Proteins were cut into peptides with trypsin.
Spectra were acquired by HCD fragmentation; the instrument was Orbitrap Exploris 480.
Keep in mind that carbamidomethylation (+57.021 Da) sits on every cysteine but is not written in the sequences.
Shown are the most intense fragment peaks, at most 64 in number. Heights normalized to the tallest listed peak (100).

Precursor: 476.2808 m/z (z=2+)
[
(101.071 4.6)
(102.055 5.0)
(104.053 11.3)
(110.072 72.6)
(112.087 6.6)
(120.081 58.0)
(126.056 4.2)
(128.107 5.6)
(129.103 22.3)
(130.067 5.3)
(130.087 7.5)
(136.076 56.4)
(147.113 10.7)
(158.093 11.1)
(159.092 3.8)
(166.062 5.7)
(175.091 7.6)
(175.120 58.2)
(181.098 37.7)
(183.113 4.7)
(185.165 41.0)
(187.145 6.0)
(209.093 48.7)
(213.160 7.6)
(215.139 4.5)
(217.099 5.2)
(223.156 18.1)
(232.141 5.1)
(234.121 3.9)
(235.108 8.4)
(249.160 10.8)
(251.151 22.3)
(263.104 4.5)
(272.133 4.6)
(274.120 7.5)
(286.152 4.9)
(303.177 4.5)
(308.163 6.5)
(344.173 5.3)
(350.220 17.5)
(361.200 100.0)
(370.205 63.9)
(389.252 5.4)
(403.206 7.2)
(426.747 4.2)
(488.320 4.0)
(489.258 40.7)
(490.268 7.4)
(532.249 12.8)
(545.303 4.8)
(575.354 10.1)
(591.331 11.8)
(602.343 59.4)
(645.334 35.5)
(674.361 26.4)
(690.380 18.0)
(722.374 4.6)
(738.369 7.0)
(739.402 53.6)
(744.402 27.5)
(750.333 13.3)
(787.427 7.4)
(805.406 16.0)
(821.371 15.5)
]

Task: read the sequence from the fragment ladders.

Precursor (2+) at m/z 476.2808: neutral mass 950.547 Da.

y-ion series, C-terminus onward, starting at 19.018 (water plus a proton):
y1 175.120: +156.102 = R
y2 303.177: +128.057 = Q
y3 489.258: +186.081 = W
y4 602.343: +113.085 = L/I
y5 739.402: +137.059 = H
Step from the last y ion to MH+: 212.15 = a gap (could be L/I + V, in either order)

From a start of one proton (1.007), the b ions read from the N-terminal end:
b2 213.160: +212.153 = a gap (could be L/I + V, in either order)
b3 350.220: +137.060 = H

From these steps alone: <212.153>HLWQR. L stands for leucine or isoleucine, which have the same mass.

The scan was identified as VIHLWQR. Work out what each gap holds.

- VI: calculated 212.152, observed 212.153
Peptide mass: 950.545 Da (calculated).

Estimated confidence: 99%
Labelled peaks: {"y1": 175.120, "y2": 303.177, "y3": 489.258, "y4": 602.343, "y5": 739.402, "y5^2": 370.205, "y6^2": 426.747, "b2": 213.160, "b3": 350.220, "y1-NH3": 158.093, "y2-NH3": 286.152, "y5-NH3": 722.374, "a2": 185.165, "Imm-Q": 101.071, "Imm-H": 110.072, "Imm-R-NH3": 112.087, "Imm-W": 159.092}
Probable second peptide in the scan: FDDSVITR (2+, m/z 476.74): b2 263.104, y3 389.252, y4 488.320, y5 575.354, y6 690.380, y7 805.406